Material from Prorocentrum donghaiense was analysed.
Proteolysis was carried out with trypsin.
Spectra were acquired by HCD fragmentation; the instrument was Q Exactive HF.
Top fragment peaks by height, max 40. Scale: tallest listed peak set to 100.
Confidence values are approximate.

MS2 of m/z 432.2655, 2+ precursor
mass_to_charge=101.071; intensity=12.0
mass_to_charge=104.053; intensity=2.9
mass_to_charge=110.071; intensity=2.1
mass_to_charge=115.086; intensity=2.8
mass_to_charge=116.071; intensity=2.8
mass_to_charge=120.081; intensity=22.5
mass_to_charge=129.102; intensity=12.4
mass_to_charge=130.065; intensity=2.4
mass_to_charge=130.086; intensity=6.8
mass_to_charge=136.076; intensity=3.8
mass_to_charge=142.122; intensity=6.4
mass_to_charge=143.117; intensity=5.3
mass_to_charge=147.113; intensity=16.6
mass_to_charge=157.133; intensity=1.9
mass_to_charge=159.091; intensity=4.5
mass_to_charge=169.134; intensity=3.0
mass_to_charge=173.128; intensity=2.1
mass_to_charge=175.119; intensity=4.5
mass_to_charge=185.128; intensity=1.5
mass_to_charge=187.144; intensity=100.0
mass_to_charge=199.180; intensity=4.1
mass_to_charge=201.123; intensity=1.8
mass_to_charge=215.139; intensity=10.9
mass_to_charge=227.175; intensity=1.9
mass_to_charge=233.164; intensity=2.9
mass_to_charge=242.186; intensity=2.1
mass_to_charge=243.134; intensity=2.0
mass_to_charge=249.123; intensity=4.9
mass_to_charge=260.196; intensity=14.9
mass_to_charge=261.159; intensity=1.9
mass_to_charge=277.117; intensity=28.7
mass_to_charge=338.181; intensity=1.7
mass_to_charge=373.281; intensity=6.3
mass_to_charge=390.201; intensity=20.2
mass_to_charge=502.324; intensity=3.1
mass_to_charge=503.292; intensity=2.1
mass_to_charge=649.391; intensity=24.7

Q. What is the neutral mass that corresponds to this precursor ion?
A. From (m/z − 1.00728) × 2 we get 862.516 Da.

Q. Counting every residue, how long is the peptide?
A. 7 residues long.

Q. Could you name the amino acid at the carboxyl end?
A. Lysine, K.

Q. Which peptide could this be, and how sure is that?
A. TIFEIIK - very high

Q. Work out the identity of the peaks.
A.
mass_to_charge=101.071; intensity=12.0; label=unknown
mass_to_charge=104.053; intensity=2.9; label=unknown
mass_to_charge=110.071; intensity=2.1; label=unknown
mass_to_charge=115.086; intensity=2.8; label=unknown
mass_to_charge=116.071; intensity=2.8; label=unknown
mass_to_charge=120.081; intensity=22.5; label=F immonium
mass_to_charge=129.102; intensity=12.4; label=y1-H2O
mass_to_charge=130.065; intensity=2.4; label=unknown
mass_to_charge=130.086; intensity=6.8; label=y1-NH3
mass_to_charge=136.076; intensity=3.8; label=unknown
mass_to_charge=142.122; intensity=6.4; label=unknown
mass_to_charge=143.117; intensity=5.3; label=unknown
mass_to_charge=147.113; intensity=16.6; label=y1
mass_to_charge=157.133; intensity=1.9; label=unknown
mass_to_charge=159.091; intensity=4.5; label=unknown
mass_to_charge=169.134; intensity=3.0; label=unknown
mass_to_charge=173.128; intensity=2.1; label=unknown
mass_to_charge=175.119; intensity=4.5; label=unknown
mass_to_charge=185.128; intensity=1.5; label=unknown
mass_to_charge=187.144; intensity=100.0; label=a2
mass_to_charge=199.180; intensity=4.1; label=internal-II-CO
mass_to_charge=201.123; intensity=1.8; label=unknown
mass_to_charge=215.139; intensity=10.9; label=b2
mass_to_charge=227.175; intensity=1.9; label=internal-II
mass_to_charge=233.164; intensity=2.9; label=internal-IF-CO
mass_to_charge=242.186; intensity=2.1; label=y2-H2O
mass_to_charge=243.134; intensity=2.0; label=internal-EI
mass_to_charge=249.123; intensity=4.9; label=internal-FE-CO
mass_to_charge=260.196; intensity=14.9; label=y2
mass_to_charge=261.159; intensity=1.9; label=internal-IF
mass_to_charge=277.117; intensity=28.7; label=internal-FE
mass_to_charge=338.181; intensity=1.7; label=unknown
mass_to_charge=373.281; intensity=6.3; label=y3
mass_to_charge=390.201; intensity=20.2; label=internal-IFE
mass_to_charge=502.324; intensity=3.1; label=y4
mass_to_charge=503.292; intensity=2.1; label=unknown
mass_to_charge=649.391; intensity=24.7; label=y5

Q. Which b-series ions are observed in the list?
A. b2.

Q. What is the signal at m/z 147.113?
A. The ion y1 accounts for m/z 147.113: the last residue (K), charge 1+.

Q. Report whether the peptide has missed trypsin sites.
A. It has none.

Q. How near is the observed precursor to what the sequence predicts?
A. Calculation gives m/z 432.2655, hence an error of 0.0 ppm.